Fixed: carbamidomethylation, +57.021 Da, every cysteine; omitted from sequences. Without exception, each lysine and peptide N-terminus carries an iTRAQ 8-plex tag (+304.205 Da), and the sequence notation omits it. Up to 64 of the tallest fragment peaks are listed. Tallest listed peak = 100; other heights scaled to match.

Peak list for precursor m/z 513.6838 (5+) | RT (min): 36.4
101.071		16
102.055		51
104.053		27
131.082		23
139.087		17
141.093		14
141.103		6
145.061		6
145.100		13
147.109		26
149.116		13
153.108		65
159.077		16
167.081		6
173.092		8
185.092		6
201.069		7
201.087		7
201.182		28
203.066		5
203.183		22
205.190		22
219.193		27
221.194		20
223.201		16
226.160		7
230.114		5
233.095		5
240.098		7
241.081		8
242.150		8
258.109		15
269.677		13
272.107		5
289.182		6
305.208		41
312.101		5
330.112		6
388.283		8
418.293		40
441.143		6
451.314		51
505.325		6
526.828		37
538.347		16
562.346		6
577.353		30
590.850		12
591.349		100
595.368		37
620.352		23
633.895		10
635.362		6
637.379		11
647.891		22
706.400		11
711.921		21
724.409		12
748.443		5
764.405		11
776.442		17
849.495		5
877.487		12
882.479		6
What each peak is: 451.31 = y1 +K, 226.16 = y1²⁺, 538.35 = y2 +S, 269.68 = y2²⁺, 595.37 = y3 +G, 724.41 = y4 +E, 882.48 = y6 +SA, 418.29 = b1 +I, 505.33 = b2 +S, 620.35 = b3 +D, 526.83 = b4²⁺ +K, 591.35 = b5²⁺ +E, 647.89 = b6²⁺ +L, 711.92 = b7²⁺ +Q, 776.44 = b8²⁺ +E, 577.35 = y3-H2O, 289.18 = y3-H2O²⁺, 706.40 = y4-H2O, 131.08 = internal SA-CO, 145.06 = internal GS, 159.08 = internal SA, 173.09 = internal AE-CO, 201.09 = internal AE, 203.07 = internal SD, 230.11 = internal QE-CO, 240.10 = internal QE-H2O, 242.15 = internal LQ, 258.11 = internal QE, 562.35 = internal KE, 635.36 = internal SDK, 764.41 = internal SDKE, 101.07 = imm(Q), 102.06 = imm(E), 104.05 = imm(M), 305.21 = intact tag
Best candidate: ISDKELQEMSAEGSK - 99%
PTMs: only the fixed ones
Calculated mass: 2563.3931 Da
Precursor mass error: -4.1 ppm
Bonds covered: 13 of 14
Precursor neutral mass: 2563.383 Da
Order not shown by the fragments: S10-A11

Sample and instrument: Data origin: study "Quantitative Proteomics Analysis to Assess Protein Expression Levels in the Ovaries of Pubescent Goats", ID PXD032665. Material from Capra hircus was analysed. Sample details: strain: Anhui white goat; material: ovary; itraq mix: prepubertal and pubertal ovaries. The digesting enzyme was trypsin. Spectrometer: Q Exactive HF.